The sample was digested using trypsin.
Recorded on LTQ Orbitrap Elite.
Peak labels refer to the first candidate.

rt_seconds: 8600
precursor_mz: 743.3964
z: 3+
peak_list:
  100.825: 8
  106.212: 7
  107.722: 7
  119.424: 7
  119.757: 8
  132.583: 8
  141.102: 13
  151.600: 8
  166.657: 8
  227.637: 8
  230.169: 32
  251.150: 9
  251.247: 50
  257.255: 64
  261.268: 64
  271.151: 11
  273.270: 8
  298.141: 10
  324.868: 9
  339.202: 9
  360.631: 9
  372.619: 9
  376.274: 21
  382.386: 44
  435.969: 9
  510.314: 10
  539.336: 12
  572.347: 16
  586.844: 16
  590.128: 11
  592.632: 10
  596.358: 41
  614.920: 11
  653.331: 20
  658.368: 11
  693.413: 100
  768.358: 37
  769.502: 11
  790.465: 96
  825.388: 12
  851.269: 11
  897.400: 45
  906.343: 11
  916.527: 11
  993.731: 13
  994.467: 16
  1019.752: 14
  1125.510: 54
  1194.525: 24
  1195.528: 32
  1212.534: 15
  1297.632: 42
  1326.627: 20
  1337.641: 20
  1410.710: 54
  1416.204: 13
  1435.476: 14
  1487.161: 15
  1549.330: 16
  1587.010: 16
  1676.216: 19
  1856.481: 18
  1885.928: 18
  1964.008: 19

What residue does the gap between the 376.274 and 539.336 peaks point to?
gap=163.062; residue=tyrosine (Y); residue mass=163.063

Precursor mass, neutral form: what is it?
2227.167 Da, from (m/z − 1.00728) × 3.

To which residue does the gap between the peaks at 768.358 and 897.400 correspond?
Gap 129.042: glutamate (E), residue mass 129.043.

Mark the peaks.
mz,ion
376.274,y1 +K(tmt)
539.336,y2 +Y
596.358,y3 +G
693.413,y4 +P
790.465,y5 +P
271.151,b2 +NR
653.331,b6
768.358,b7 +D
897.400,b8 +E
1125.510,b10 +LD
1212.534,b11 +S
1194.525,b11-H2O
1195.528,b11-NH3
230.169,cleaved tag

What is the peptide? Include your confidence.
NRPLGDDELDSILPPGYK(tmt)
Estimated probability: 99%

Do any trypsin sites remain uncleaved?
Missed sites: 0.